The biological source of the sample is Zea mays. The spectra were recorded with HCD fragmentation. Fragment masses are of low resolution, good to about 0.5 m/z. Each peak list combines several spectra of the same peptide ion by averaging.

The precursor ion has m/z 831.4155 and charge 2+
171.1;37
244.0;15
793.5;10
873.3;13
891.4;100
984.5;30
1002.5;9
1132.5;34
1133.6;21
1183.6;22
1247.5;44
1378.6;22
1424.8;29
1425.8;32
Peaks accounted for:
793.5	y7
1132.5	y10 +LEP
1247.5	y11 +D
1378.6	y12 +M
171.1	b2 +AV
873.3	y8-NH3
1002.5	y9-NH3
1133.6	y10 iso1
Match: AVLMDLEPGTMESIR
Posterior probability: 90%
Close rivals: nothing close
Mods: none; Elemental formula: C70H120N18O24S2; Share of listed intensity explained: 45%; Bonds covered: 5 of 14